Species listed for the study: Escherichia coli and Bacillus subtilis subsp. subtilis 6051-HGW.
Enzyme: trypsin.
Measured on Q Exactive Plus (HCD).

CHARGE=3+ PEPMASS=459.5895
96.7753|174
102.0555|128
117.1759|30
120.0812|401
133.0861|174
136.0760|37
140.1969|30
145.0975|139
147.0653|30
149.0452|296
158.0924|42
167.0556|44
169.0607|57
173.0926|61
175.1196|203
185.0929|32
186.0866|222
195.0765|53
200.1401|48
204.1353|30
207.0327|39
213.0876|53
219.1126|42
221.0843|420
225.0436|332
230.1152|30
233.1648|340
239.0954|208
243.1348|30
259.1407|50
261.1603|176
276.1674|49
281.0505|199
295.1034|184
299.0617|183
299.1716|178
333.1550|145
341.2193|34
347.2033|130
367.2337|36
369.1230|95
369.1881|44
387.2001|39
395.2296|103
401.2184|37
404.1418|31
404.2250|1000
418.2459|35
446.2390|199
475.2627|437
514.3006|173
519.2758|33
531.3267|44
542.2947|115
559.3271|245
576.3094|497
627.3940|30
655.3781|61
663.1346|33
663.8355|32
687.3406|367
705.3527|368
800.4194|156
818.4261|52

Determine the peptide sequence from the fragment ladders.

Precursor record: m/z 459.5895 | charge 3+ | neutral mass 1375.747 Da.

For the y series, read from the C-terminus and start from water plus a proton (19.018):
y1 175.1196: +156.1018 = R
y2 276.1674: +101.0478 = T
y3 347.2033: +71.0359 = A
y4 404.2250: +57.0217 = G
y5 475.2627: +71.0377 = A
y6 576.3094: +101.0467 = T
y7 705.3527: +129.0433 = E
Remainder from the last y ion to MH+: 671.40 = an unassigned stretch

b ions: N-terminus first, starting mass one proton (1.007):
b2 261.1603: +260.1530 = a gap that fits F + L/I (order open)
b4 446.2390: +185.0787 = a gap that fits A + N, or G + Q (order open)
b5 559.3271: +113.0881 = L/I

Between the cleavages of b 559.3271 and y 705.3527, by the precursor mass: 113.08 = L/I

So far the sequence reads (260.1530 Da)(185.0787 Da)LLETAGATR, with masses in place of the unread parts. L = Leu or Ile.

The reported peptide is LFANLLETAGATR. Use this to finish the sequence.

260.1530: LF, 260.152 by calculation
185.0787: AN, 185.080 by calculation
Whole peptide: calculated 1375.746 Da, measured 1375.747.

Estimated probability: 99%
Annotation:
175.1196 y1
276.1674 y2
347.2033 y3
404.2250 y4
475.2627 y5
576.3094 y6
705.3527 y7
261.1603 b2
446.2390 b4
559.3271 b5
158.0924 y1-NH3
259.1407 y2-NH3
387.2001 y4-NH3
687.3406 y7-H2O
800.4194 y8-H2O
542.2947 b5-NH3
655.3781 b6-NH3
233.1648 a2
418.2459 a4
531.3267 a5
145.0975 internal TA-CO
173.0926 internal TA
186.0866 internal AN
219.1126 internal FA
230.1152 internal TAG
243.1348 internal LE
299.1716 internal ANL
333.1550 internal FAN
341.2193 internal NLL
102.0555 E immonium
120.0812 F immonium